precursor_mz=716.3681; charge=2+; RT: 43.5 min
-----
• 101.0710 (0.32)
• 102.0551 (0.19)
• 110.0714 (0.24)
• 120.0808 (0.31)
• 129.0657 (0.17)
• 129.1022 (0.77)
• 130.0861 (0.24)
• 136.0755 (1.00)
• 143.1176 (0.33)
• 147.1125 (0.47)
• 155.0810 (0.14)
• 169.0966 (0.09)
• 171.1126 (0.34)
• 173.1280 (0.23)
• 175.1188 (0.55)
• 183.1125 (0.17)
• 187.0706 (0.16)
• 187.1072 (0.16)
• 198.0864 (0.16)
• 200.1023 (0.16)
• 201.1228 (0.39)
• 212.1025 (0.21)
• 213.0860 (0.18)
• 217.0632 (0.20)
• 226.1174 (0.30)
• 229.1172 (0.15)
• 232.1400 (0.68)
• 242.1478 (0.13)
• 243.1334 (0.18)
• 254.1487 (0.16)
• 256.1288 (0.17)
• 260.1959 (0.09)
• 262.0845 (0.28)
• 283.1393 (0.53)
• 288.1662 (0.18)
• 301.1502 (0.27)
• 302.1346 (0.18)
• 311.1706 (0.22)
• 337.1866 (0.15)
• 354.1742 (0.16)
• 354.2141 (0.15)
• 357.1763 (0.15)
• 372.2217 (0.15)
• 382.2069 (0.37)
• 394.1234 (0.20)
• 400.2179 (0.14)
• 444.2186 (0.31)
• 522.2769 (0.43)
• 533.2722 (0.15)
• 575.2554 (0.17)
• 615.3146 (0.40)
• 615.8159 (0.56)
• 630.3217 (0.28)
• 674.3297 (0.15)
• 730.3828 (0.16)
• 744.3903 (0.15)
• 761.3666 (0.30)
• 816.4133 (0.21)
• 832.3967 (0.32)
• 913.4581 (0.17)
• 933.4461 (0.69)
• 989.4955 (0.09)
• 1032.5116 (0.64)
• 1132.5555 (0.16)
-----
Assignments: 933.45 = y9, 232.14 = y2, 1032.51 = y10, 175.12 = y1, 283.14 = b4-H2O, 382.21 = b5-H2O, 832.40 = y8, 101.07 = a2, 444.22 = y4, 761.37 = y7, 301.15 = b4, 129.07 = b2, 575.26 = y5, 200.10 = b3, 674.33 = y6, 372.22 = a5, 400.22 = b5
ID: AGATVVTASVMPDGR (99%)
Formula: C59H102N18O21S
Calculated monoisotopic mass: 1430.7188 Da
Precursor mass error: +2.0 ppm
Cleavages seen: 12 of 14
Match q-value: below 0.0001
Protein: DJ-1/PfpI domain-containing protein (PANT1444_LOCUS12911, A0A7S0ETD5)
Position in protein: 54-68
Organism: Phaeocystis antarctica

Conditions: Taxon: Phaeocystis antarctica. Enzyme used for proteolysis: trypsin. For these measurements the instrument was Q Exactive.